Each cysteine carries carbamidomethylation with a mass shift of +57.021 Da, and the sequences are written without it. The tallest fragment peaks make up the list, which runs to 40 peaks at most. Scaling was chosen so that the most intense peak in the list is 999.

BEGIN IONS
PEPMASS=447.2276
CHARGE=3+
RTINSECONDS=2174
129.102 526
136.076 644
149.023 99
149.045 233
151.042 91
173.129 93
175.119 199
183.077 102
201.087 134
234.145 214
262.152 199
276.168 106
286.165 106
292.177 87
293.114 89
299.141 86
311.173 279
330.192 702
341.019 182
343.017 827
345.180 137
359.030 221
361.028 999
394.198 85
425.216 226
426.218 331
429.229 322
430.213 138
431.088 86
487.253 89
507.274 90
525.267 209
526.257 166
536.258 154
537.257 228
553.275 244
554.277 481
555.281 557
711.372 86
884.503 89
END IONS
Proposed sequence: YYEEAVRQPGK - 60%; or anything else - 40%
Measured neutral mass: 1338.661 Da
Fragment annotation:
ion	m/z
y8	884.503
y9(2+)	507.274
y1-H2O	129.102
a2	299.141
immonium Y	136.076

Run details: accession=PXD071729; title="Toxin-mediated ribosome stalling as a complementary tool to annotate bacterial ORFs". Sample origin: Mycobacterium tuberculosis H37Rv. Digestion was done with trypsin. The mass spectrometer used for acquisition was Orbitrap Eclipse.